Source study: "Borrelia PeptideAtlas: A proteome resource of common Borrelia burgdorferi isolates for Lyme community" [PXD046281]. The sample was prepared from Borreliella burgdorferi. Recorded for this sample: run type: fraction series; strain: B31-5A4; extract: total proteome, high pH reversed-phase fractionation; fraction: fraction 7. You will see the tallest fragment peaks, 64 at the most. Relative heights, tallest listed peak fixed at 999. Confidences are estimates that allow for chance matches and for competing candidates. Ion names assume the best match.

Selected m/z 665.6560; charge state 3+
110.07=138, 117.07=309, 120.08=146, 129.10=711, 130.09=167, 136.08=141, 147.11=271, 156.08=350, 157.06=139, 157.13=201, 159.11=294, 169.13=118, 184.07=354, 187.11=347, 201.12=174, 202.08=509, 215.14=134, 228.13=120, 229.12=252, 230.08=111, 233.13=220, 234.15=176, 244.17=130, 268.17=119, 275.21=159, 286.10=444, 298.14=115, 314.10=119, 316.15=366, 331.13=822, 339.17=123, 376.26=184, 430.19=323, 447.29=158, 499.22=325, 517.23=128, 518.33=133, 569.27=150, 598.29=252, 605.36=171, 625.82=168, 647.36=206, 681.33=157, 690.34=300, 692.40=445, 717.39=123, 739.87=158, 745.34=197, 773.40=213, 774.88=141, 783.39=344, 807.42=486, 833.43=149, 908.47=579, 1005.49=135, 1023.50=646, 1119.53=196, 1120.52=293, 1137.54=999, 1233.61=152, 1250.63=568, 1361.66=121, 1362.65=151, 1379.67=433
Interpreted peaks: b(9) = 1137.54, TN(+0.98)N internal = 331.13, y(1)-18 = 129.10, b(8) = 1023.50, b(7) = 908.47, b(10) = 1250.63, b(6) = 807.42, b(11)-18 = 1379.67, b(11)-18^2 = 690.34, b(9)-17 = 1120.52, y(1) = 147.11, y(5) = 598.29, b(9)-18 = 1119.53, y(2) = 234.15, b(10)^2 = 625.82, y(1)-17 = 130.09, b(10)-17 = 1233.61, b(9)^2 = 569.27, imm(F) = 120.08, imm(Y) = 136.08, b(8)-18 = 1005.49
Match: EC(+57.02)IKYLTN(+0.98)NLFYNSSK - 90%; EC(+57.02)IKYLTNN(+0.98)LFYNSSK - 5%
PTMs: carbamidomethylation on C2 and deamidation on N8; Molecular formula: C89H135N21O29S; Theoretical neutral mass: 1993.9455 Da; Mass error: +0.3 ppm; Bonds covered: 8 of 15